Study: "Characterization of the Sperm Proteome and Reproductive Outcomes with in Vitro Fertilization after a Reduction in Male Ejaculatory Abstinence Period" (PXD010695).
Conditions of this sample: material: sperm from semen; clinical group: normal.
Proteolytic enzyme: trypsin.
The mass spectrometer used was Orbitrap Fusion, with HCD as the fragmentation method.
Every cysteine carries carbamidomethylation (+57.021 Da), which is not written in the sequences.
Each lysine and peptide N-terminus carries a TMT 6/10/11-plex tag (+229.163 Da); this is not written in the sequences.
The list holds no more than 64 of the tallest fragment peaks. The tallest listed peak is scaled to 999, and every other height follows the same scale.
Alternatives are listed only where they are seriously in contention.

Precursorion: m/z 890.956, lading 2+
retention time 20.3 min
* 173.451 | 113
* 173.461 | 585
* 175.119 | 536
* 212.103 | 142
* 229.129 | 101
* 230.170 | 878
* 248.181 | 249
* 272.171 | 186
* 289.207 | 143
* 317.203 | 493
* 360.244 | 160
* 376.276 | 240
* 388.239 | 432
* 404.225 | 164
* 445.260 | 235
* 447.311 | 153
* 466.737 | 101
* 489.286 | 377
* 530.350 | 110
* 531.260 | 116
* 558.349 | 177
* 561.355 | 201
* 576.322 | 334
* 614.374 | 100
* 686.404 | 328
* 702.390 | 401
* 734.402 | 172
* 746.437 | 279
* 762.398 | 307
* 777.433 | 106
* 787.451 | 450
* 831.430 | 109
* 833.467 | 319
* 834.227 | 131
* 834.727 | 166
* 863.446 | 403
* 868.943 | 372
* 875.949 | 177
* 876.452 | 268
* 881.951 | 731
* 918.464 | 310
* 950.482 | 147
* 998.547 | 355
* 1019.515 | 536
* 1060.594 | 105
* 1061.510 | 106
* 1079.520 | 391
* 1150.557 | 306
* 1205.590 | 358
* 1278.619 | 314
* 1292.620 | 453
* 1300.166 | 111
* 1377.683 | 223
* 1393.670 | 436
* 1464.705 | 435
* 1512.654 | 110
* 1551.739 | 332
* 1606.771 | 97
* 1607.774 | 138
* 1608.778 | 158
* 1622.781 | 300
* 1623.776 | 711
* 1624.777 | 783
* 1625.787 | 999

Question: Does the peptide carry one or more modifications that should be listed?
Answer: None to report.

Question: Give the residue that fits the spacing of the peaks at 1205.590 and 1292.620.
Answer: With a residue mass of 87.032, serine (S) matches the gap of 87.030.

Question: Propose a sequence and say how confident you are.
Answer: SATSWTSEAQVSAAR (0.99)

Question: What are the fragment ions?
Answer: 175.119 y1 | 404.225 y4 | 702.390 y7 | 831.430 y8 | 918.464 y9 | 1019.515 y10 | 1205.590 y11 | 1292.620 y12 | 1393.670 y13 | 317.203 b1 | 388.239 b2 | 489.286 b3 | 576.322 b4 | 762.398 b5 | 863.446 b6 | 950.482 b7 | 1079.520 b8 | 1150.557 b9 | 1278.619 b10 | 1377.683 b11 | 1464.705 b12 | 229.129 y2-NH3 | 1061.510 b8-H2O | 289.207 a1 | 360.244 a2 | 734.402 a5 | 881.951 precursor-H2O 2+ | 230.170 intact tag

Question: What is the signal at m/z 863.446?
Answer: The peak at m/z 863.446 belongs to b6, i.e. the first 6 residues (SATSWT), charge 1+.

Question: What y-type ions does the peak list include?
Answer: y1, y4, y7, y8, y9, y10, y11, y12 and y13.

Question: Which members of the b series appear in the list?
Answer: b1, b2, b3, b4, b5, b6, b7, b8, b9, b10, b11 and b12.